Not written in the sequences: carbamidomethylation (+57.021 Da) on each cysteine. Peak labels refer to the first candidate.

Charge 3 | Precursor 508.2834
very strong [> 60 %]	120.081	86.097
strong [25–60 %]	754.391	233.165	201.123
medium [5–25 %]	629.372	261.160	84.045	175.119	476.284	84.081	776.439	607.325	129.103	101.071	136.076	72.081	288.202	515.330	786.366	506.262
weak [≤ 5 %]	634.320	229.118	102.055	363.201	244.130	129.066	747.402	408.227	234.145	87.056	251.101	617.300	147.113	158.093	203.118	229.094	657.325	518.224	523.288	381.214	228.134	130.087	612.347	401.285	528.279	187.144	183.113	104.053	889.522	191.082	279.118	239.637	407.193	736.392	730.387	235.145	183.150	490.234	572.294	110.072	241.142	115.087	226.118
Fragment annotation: 72.081 = immonium V | 84.045 = immonium Q-NH3 | 84.081 = immonium K-NH3 | 86.097 = immonium L/I | 87.056 = immonium N | 101.071 = immonium Q | 120.081 = immonium F | 136.076 = immonium Y | 158.093 = y1-NH3 | 175.119 = y1 | 226.118 = b2-H2O | 228.134 = VQ internal | 229.094 = NN internal | 233.165 = IF-CO internal | 244.130 = b2 | 261.160 = IF internal | 288.202 = y2 | 401.285 = y3 | 407.193 = b3 | 506.262 = b4 | 515.330 = y4 | 612.347 = y5-NH3 | 629.372 = y5 | 634.320 = b5 | 747.402 = b6 | 776.439 = y6 | 889.522 = y7
Proposed peptide: KDYVQIFNNILR (confident, 99%)
PTMs: none
Error: -1.3 ppm
Explained intensity: 67%
Precursor neutral mass: 1521.828 Da
Stretches of unproven order: K1-D2

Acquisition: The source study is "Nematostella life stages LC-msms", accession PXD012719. The sample was sourced from Nematostella vectensis. The protein sample was treated with trypsin for digestion. Instrument for these spectra: Q Exactive. Fragments with a clear isotope pattern were recalculated as singly charged ions.